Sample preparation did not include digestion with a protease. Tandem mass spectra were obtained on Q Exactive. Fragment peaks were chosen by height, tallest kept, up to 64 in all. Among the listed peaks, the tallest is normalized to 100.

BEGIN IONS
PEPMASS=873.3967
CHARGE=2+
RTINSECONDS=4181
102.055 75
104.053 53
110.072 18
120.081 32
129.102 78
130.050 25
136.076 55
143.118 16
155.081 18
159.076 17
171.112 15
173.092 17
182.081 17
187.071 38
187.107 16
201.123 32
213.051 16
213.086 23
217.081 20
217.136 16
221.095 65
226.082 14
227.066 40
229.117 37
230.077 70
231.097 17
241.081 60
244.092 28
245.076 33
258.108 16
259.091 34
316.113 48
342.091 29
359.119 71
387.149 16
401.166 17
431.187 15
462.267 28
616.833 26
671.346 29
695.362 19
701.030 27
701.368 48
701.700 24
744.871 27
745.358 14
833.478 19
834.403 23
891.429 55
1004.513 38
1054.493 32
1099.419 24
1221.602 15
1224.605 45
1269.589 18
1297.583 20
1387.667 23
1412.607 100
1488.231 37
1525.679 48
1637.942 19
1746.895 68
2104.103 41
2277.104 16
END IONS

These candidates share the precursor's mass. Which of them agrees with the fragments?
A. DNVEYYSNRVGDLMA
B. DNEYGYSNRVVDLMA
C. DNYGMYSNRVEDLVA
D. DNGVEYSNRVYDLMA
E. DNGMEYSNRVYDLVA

Option: B; peptide: DNEYGYSNRVVDLMA. Matched b and y ions per candidate: 5 for A, 9 for B, 1 for C, 5 for D and 1 for E.

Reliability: 99%
Explained peaks: 1412.607 b12, 102.055 imm(E), 359.119 b3, 230.077 b2, 221.095 y2, 136.076 imm(Y), 104.053 imm(M), 1525.679 b13, 1224.605 y11, 1004.513 y9, 342.091 b3-NH3, 1387.667 y12, 1297.583 b11, 1269.589 a11, 213.051 b2-NH3